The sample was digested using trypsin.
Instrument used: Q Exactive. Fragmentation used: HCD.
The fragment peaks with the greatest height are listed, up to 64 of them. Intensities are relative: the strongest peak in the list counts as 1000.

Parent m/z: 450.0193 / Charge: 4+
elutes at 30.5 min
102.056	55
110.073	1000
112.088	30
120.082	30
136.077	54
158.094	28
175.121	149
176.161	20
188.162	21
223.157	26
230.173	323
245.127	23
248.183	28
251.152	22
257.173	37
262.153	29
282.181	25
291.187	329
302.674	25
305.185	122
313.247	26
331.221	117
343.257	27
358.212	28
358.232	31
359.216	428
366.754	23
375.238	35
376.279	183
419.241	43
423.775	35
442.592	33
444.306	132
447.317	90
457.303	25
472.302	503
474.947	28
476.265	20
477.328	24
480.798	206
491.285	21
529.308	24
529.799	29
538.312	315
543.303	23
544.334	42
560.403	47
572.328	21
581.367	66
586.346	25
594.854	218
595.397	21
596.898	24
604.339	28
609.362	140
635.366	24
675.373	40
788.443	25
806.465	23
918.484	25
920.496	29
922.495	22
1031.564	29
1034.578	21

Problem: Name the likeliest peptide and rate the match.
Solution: [+229.1629]-ELHLDNNK[+229.1629]LSR
ID confidence: 0.99

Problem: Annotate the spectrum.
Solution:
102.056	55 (imm(E))
110.073	1000 (imm(H))
112.088	30 (imm(R-NH3))
120.082	30 (unassigned)
136.077	54 (unassigned)
158.094	28 (y1-NH3)
175.121	149 (y1)
176.161	20 (unassigned)
188.162	21 (unassigned)
223.157	26 (internal-LH-CO)
230.173	323 (intact tag)
245.127	23 (y2-NH3)
248.183	28 (unassigned)
251.152	22 (internal-LH)
257.173	37 (unassigned)
262.153	29 (y2)
282.181	25 (unassigned)
291.187	329 (unassigned)
302.674	25 (unassigned)
305.185	122 (b3^2)
313.247	26 (unassigned)
331.221	117 (a1)
343.257	27 (unassigned)
358.212	28 (y3-NH3)
358.232	31 (unassigned)
359.216	428 (b1)
366.754	23 (y4^2)
375.238	35 (y3)
376.279	183 (unassigned)
419.241	43 (b5^2)
423.775	35 (y5^2)
442.592	33 (y9^3)
444.306	132 (a2)
447.317	90 (unassigned)
457.303	25 (unassigned)
472.302	503 (b2)
474.947	28 (b8^3)
476.265	20 (b6^2)
477.328	24 (unassigned)
480.798	206 (y6^2)
491.285	21 (unassigned)
529.308	24 (y7-H2O^2)
529.799	29 (y7-NH3^2)
538.312	315 (y7^2)
543.303	23 (unassigned)
544.334	42 (unassigned)
560.403	47 (unassigned)
572.328	21 (unassigned)
581.367	66 (a3)
586.346	25 (y8-NH3^2)
594.854	218 (y8^2)
595.397	21 (unassigned)
596.898	24 (unassigned)
604.339	28 (unassigned)
609.362	140 (b3)
635.366	24 (unassigned)
675.373	40 (unassigned)
788.443	25 (unassigned)
806.465	23 (unassigned)
918.484	25 (unassigned)
920.496	29 (unassigned)
922.495	22 (unassigned)
1031.564	29 (unassigned)
1034.578	21 (unassigned)